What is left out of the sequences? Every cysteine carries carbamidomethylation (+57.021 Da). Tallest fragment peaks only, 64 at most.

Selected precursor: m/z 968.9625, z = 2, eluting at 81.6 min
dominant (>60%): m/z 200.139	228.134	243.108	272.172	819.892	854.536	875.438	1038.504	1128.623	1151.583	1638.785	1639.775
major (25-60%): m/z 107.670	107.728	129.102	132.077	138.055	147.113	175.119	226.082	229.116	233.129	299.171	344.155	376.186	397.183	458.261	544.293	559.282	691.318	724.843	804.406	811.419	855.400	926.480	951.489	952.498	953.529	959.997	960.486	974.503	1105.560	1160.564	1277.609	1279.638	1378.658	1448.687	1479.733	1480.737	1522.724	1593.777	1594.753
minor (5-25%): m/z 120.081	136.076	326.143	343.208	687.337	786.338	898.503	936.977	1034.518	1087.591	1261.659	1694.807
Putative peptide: NQTADQQLYALM[Oxidation]SNAPR (99%)
Mods: oxidation on M12
Molecular formula: C80H129N25O29S
Intensity explained: 35%
Bonds covered: 12 of 16
Neutral mass: 1935.910 Da
Residues whose order the peaks leave open: N1-Q2, D5-Q6, M12-N14
Identified fragments: {"175.12": "y1", "272.17": "y2", "343.21": "y3", "691.32": "y6", "804.41": "y7", "875.44": "y8", "1038.50": "y9", "1151.58": "y10", "1279.64": "y11", "1522.72": "y13", "1593.78": "y14", "1694.81": "y15", "243.11": "b2", "344.16": "b3", "786.34": "b7", "974.50": "y9-CH4SO", "1087.59": "y10-CH4SO", "226.08": "b2-NH3", "326.14": "b3-H2O", "397.18": "b4-H2O", "136.08": "immonium Y"}

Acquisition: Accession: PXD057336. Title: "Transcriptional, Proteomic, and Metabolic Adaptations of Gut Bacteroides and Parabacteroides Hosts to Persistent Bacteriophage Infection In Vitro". Digestion enzyme: trypsin. Acquisition: HCD on Orbitrap Exploris 480.